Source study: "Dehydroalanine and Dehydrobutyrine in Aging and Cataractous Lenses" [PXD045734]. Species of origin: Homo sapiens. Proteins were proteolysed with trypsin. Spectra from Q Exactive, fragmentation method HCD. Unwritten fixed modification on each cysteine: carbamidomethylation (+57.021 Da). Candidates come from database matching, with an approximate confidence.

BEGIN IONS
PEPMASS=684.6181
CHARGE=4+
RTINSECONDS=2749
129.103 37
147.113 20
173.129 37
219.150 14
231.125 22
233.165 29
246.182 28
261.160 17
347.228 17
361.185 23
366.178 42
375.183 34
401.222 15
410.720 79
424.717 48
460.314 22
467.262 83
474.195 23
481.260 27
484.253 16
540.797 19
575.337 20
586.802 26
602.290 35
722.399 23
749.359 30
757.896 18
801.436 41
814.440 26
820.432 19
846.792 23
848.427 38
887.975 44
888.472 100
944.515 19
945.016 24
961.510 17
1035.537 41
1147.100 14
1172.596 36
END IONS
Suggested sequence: SDRDKFVIFLDVKHFSPEDLTVK 99%
Formula: C126H195N31O37; Calculated monoisotopic mass: 2734.4330 Da; Error: +3.8 ppm; Bond coverage: 17 of 22; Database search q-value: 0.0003; From protein: Alpha-crystallin A chain (CRYAA, P02489); Taxon: Homo sapiens; Observed mass: 2734.443 Da
Peak labels: 129.103 -> y1-H2O, 147.113 -> y1, 233.165 -> internal IF-CO, 246.182 -> y2, 261.160 -> internal IF, 347.228 -> y3, 366.178 -> b6-H2O++, 375.183 -> b6++, 401.222 -> y7++, 424.717 -> b7++, 460.314 -> y4, 467.262 -> y12+++, 474.195 -> b4, 481.260 -> b8++, 575.337 -> y5, 586.802 -> y10++, 602.290 -> b5, 749.359 -> b6, 757.896 -> y13++, 801.436 -> y7, 814.440 -> y14++, 820.432 -> a7, 848.427 -> b7, 887.975 -> y15++, 888.472 -> y8, 944.515 -> y16++, 945.016 -> y16++ isotope, 961.510 -> b8, 1035.537 -> y9, 1172.596 -> y10